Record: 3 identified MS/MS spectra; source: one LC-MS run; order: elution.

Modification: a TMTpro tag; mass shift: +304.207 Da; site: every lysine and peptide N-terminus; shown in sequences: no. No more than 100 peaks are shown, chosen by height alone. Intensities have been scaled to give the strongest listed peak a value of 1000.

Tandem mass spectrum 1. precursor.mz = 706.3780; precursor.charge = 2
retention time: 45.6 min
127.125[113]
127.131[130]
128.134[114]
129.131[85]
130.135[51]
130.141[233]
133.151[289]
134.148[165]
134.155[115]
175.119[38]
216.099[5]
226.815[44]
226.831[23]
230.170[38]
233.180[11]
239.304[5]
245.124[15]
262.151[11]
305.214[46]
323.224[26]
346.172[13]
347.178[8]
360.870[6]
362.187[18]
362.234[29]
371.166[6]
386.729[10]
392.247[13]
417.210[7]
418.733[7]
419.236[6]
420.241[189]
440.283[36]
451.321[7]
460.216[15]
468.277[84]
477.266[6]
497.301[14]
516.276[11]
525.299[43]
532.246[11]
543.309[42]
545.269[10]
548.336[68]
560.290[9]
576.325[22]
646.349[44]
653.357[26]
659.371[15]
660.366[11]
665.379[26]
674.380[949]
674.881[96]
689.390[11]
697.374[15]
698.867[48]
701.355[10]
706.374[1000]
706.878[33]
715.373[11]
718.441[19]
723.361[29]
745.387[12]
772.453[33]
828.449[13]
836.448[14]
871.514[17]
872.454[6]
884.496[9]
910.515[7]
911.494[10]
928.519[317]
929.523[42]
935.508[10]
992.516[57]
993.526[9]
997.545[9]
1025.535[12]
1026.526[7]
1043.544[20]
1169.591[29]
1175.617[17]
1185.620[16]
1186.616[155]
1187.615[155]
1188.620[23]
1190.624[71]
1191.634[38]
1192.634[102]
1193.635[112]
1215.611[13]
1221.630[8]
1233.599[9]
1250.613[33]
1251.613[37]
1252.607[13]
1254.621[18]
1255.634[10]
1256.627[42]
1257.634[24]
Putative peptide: N[Deamidated]GVM[Oxidation]IVNTSR (0.99)
Ion assignments: y1 at 175.119; y2 at 262.151; y6 at 689.390; y9 at 992.516; b1 at 420.241; b2 at 477.266; b3 at 576.325; b4 at 723.361; b5 at 836.448; b6 at 935.508; y2-NH3 at 245.124; y3-NH3 at 346.172; y4-NH3 at 460.216; y9-CH4SO at 928.519; b4-CH4SO at 659.371; b5-CH4SO at 772.453; b6-CH4SO at 871.514; a1 at 392.247; a3 at 548.336; parent-CH4SO++ at 674.380; parent-H2O++ at 697.374; parent++ at 706.374; tag ion at 305.214; reporter ion at 127.125; reporter ion at 127.131; reporter ion at 128.134; reporter ion at 129.131; reporter ion at 130.135; reporter ion at 130.141; reporter ion at 133.151; reporter ion at 134.148; reporter ion at 134.155; parent-CH4SO++ isotope at 674.881; parent++ isotope at 706.878; y9-CH4SO isotope at 929.523; y9 isotope at 993.526

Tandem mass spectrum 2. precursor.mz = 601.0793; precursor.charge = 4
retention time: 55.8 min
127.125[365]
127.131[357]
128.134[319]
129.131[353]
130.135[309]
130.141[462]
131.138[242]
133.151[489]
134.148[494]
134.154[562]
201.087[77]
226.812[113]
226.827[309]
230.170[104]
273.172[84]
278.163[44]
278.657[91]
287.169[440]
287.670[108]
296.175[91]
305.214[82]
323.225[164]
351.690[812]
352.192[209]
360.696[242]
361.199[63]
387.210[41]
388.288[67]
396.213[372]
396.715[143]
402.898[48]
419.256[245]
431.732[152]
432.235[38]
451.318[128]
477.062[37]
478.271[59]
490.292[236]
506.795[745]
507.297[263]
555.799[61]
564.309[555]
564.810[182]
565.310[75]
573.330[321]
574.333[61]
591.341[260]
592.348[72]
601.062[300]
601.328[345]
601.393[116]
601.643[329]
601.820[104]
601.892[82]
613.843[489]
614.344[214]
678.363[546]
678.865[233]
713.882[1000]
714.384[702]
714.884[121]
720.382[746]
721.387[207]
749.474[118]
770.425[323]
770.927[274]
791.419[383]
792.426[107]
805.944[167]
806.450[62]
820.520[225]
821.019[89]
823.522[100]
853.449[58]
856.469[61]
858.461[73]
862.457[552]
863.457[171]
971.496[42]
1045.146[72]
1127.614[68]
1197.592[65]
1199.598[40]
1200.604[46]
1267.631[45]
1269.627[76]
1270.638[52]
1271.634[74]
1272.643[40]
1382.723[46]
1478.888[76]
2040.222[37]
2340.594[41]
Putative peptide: NATEAALAEVN[Deamidated]NQYKR (0.90); alternatively NATEAALAEVNN[Deamidated]QYKR (0.05)
The doubt is over which residue is modified.
Ion assignments for the first candidate: y5++ at 506.795; y6 at 1127.614; y6++ at 564.309; y7++ at 613.843; y8++ at 678.363; y9++ at 713.882; y10++ at 770.425; y11++ at 805.944; b1 at 419.256; b2 at 490.292; b3 at 591.341; b4 at 720.382; b5 at 791.419; b6 at 862.457; y6-NH3++ at 555.799; b3-H2O at 573.330; internal-EA at 201.087; tag ion at 305.214; reporter ion at 127.125; reporter ion at 127.131; reporter ion at 128.134; reporter ion at 129.131; reporter ion at 130.135; reporter ion at 130.141; reporter ion at 131.138; reporter ion at 133.151; reporter ion at 134.148; reporter ion at 134.154; y5++ isotope at 507.297; y6++ isotope at 564.810; y6++ 2nd isotope at 565.310; b3-H2O isotope at 574.333; b3 isotope at 592.348; y7++ isotope at 614.344; y8++ isotope at 678.865; y9++ isotope at 714.384; y9++ 2nd isotope at 714.884; b4 isotope at 721.387; y10++ isotope at 770.927; b5 isotope at 792.426; y11++ isotope at 806.450; b6 isotope at 863.457

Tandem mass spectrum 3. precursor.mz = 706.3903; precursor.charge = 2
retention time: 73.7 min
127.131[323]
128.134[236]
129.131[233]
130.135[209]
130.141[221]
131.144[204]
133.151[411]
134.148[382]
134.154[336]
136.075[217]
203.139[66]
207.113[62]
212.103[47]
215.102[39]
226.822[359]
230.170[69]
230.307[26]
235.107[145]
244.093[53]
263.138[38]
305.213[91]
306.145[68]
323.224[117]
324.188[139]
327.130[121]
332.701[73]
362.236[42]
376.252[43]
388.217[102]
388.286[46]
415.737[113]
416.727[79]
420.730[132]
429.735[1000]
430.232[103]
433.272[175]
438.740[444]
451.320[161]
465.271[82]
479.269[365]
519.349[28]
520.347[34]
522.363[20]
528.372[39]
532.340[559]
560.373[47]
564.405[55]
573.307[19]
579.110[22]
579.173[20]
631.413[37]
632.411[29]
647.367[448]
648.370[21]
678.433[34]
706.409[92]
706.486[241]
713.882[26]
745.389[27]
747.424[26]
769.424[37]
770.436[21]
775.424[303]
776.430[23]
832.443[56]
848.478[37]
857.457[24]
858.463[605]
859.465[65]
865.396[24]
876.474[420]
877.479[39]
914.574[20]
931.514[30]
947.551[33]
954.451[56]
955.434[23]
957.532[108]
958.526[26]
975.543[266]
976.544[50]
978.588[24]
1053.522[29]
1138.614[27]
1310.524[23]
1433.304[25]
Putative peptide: GAVDQTVYAAL (0.99)
Ion assignments: y2 at 203.139; b1 at 362.236; b2 at 433.272; b3 at 532.340; b4 at 647.367; b5 at 775.424; b6 at 876.474; b7 at 975.543; b8 at 1138.614; b6-H2O at 858.463; b7-H2O at 957.532; a6 at 848.478; a7 at 947.551; internal-YAA at 306.145; imm(Y) at 136.075; tag ion at 305.213; reporter ion at 127.131; reporter ion at 128.134; reporter ion at 129.131; reporter ion at 130.135; reporter ion at 130.141; reporter ion at 131.144; reporter ion at 133.151; reporter ion at 134.148; reporter ion at 134.154; b4 isotope at 648.370; b5 isotope at 776.430; b6-H2O isotope at 859.465; b6 isotope at 877.479; b7 isotope at 976.544

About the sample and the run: The peptides result from digestion with trypsin. MS/MS acquired on Orbitrap Fusion Lumos.